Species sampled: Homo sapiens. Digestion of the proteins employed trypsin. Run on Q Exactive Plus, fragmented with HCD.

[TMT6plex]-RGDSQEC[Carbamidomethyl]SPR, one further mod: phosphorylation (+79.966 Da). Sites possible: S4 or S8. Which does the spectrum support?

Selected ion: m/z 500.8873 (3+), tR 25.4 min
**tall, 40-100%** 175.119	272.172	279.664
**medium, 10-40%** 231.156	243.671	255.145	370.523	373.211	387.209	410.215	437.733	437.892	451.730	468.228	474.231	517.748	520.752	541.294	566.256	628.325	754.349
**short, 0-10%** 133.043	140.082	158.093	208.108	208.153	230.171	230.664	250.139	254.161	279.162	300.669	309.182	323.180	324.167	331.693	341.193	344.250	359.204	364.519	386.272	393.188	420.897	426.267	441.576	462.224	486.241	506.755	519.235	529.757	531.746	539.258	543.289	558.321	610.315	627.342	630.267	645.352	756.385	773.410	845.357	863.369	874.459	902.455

S8, not S4, is consistent with b5^2+ at 387.209, b6^2+ at 451.730 and b4 at 645.352. So it is S8: [TMT6plex]-RGDSQEC[Carbamidomethyl]S[Phospho]PR.

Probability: 99%
Fragment ions: y2 (272.172), b3^2+ (279.664), y1 (175.119), b6^2+ (451.730), prec-98^3+ (468.228), b3-17 (541.294), b5^2+ (387.209), b8-98^2+ (566.256), y2-17 (255.145), b4-17 (628.325), y1-17 (158.093), b5-17 (756.385), y7-98 (845.357), b4 (645.352), b5 (773.410), imm. C(cam) (133.043), b7^2+ (531.746), b6 (902.455), y2-18 (254.161), b4^2+ (323.180), a6 (874.459), y3-98 (341.193), b4-18 (627.342), b3 (558.321), y5-98 (630.267), b2-17 (426.267), cleaved tag (230.171), b1 (386.272)